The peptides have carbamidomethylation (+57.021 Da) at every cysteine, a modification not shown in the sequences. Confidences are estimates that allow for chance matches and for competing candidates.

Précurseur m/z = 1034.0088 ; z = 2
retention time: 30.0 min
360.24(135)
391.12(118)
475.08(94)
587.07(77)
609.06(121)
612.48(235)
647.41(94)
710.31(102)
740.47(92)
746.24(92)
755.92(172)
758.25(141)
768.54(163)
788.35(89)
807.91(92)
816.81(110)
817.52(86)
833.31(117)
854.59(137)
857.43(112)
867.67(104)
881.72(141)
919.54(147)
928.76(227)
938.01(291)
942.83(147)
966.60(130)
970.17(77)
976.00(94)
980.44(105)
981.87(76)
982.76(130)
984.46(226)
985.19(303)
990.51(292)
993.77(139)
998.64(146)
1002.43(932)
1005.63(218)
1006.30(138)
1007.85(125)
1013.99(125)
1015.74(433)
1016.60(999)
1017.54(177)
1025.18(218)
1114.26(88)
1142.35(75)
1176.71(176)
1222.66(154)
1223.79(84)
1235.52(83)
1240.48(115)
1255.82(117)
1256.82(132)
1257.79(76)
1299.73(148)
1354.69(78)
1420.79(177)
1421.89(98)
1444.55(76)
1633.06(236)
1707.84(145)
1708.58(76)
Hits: {"SM[Oxidation]VTPDMIGHTIGVHDGRK": "99%"}
Mods: oxidation on M2
Molecular formula: C86H143N27O28S2
Bonds covered: 10 of 18
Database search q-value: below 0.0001
Assignments:
360.24: y3
612.48: y5
768.54: y7
881.72: y8
982.76: y9
1176.71: y11
1420.79: y13
1633.06: y15
867.67: y16(2+)
990.51: y18(2+)
647.41: b6
1299.73: b12
1707.84: b16
854.59: b16(2+)
981.87: y18-H2O(2+)
1025.18: prec-H2O(2+)
1421.89: y13 iso1

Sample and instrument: Sample from Cutibacterium granulosum DSM 20700. The peptides result from digestion with trypsin. Recorded with CID fragmentation (instrument: Orbitrap Fusion Lumos). Fragment tolerance: 0.5 m/z.